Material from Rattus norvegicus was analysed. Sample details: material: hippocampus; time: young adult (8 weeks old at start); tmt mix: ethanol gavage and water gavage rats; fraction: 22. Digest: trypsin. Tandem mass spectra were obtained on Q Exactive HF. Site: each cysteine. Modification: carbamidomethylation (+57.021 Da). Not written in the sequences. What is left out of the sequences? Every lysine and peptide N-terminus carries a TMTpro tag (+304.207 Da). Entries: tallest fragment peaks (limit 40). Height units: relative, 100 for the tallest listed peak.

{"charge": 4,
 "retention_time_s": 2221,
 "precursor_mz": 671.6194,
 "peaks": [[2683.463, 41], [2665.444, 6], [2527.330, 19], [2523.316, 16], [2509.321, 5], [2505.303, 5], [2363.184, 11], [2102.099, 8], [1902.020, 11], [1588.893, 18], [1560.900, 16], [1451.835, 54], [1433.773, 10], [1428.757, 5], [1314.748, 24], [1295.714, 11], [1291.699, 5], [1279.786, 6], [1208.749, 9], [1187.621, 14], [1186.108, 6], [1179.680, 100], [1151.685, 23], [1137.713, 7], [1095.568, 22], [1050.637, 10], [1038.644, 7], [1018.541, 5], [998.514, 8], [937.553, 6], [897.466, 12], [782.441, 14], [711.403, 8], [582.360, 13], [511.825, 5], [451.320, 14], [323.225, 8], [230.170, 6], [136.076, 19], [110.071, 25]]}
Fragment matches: 451.320 = y1 +K; 582.360 = y2 +M; 711.403 = y3 +E; 782.441 = y4 +A; 897.466 = y5 +D; 998.514 = y6 +T; 1095.568 = y7 +P; 1038.644 = b4; 1137.713 = b5 +V; 1208.749 = b6 +A; 1279.786 = b7 +A; 1451.835 = b9 +GD; 1588.893 = b10 +H; 1902.020 = b13 +PTD; 2102.099 = b15 +AE; 1560.900 = a10; 2683.463 = p; 110.071 = Imm-H
Likeliest peptide: AKTEVAAGDHPTDAEMK (near certain)
Formula: C97[13C]21H194N24[15N]6O37S; Precursor error: +0.6 ppm; Bonds covered: 12 of 16; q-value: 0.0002; Protein match: Peptidyl-prolyl cis-trans isomerase FKBP4 (Fkbp4, Q9QVC8); Position in protein: 425-441; Organism: Rattus norvegicus; Order taken from the database: A1-E4, G8-D9